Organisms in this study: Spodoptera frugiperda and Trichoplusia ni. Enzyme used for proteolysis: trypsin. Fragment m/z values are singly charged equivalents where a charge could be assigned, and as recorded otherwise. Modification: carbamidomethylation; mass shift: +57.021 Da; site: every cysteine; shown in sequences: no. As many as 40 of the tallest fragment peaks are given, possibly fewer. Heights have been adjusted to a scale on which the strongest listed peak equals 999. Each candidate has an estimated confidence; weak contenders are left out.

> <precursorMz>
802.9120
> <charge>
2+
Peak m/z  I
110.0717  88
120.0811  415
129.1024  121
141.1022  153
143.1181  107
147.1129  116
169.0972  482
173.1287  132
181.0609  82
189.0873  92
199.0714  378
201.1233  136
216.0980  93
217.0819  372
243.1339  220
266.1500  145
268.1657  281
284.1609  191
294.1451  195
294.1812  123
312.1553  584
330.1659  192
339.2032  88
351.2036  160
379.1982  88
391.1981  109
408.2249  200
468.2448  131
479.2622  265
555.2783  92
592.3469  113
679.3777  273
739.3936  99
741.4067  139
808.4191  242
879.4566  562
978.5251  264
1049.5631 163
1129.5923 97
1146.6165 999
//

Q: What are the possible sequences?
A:
* ESIEPAVAESLANFK (prob. 99%)

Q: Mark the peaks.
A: immonium F at 120.08, y1-H2O+ at 129.10, int(PA-CO) at 141.10, y1+ at 147.11, int(PA) at 169.10, int(SI-CO) at 173.13, a2+ at 189.09, b2-H2O+ at 199.07, int(SI) at 201.12, b2+ at 217.08, int(IE) at 243.13, int(PAV) at 268.17, y2+ at 294.18, b3-H2O+ at 312.16, b3+ at 330.17, int(PAVA) at 339.20, y3-NH3+ at 391.20, y3+ at 408.22, int(PAVAE) at 468.24, y4+ at 479.26, int(PAVAES) at 555.28, y5+ at 592.35, y6+ at 679.38, y7+ at 808.42, y8+ at 879.46, y9+ at 978.53, y10+ at 1049.56, y11-NH3+ at 1129.59, y11+ at 1146.62

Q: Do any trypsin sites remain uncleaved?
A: Missed cleavages: none.

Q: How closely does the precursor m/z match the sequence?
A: Theoretical m/z 802.9120; mass error +0.1 ppm.

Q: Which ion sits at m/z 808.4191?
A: m/z 808.4191 is assigned as y7+, that is, the last 7 residues (ESLANFK), charge 1+.